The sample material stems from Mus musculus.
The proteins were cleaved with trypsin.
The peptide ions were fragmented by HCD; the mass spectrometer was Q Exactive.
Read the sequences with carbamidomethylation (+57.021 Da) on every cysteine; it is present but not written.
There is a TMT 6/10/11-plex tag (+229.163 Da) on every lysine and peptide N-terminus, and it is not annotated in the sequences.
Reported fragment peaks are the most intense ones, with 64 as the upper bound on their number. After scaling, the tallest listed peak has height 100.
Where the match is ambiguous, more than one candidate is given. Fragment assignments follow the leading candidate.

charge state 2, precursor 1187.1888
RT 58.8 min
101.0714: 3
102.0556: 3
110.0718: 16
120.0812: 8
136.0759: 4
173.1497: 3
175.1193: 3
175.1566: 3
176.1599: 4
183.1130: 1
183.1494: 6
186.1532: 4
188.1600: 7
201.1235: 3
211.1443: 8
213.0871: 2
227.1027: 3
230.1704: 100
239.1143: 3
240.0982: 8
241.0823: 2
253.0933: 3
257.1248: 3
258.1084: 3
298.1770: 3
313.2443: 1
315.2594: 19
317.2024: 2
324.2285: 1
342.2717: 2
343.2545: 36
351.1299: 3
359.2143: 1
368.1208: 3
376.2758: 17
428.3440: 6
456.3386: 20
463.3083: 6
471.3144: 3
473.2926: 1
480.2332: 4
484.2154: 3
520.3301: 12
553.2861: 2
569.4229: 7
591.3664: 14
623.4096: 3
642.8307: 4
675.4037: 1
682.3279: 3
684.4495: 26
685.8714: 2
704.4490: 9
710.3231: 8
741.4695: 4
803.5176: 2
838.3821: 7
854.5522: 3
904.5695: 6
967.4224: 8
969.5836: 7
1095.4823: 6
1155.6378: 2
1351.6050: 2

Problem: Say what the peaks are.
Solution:
m/z 376.2758: y1 +K
m/z 463.3083: y2 +S
m/z 520.3301: y3 +G
m/z 591.3664: y4 +A
m/z 704.4490: y5 +I
m/z 803.5176: y6 +V
m/z 904.5695: y7 +T
m/z 343.2545: b1 +I
m/z 456.3386: b2 +I
m/z 569.4229: b3 +L
m/z 684.4495: b4 +D
m/z 741.4695: b5 +G
m/z 854.5522: b6 +L
m/z 969.5836: b7 +D
m/z 1155.6378: b9 +AD
m/z 315.2594: a1
m/z 428.3440: a2
m/z 183.1130: int(TV-H2O)
m/z 201.1235: int(TV)
m/z 230.1704: intact tag

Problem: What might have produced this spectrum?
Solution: IILDGLDADNTVTVIAGSK
Confidence: very high
Not ruled out: none in contention

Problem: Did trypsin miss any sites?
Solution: No site was missed.

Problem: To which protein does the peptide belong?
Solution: Myosin-binding protein C, slow-type (Mybpc1, A0A571BEN1), residues 511 to 529.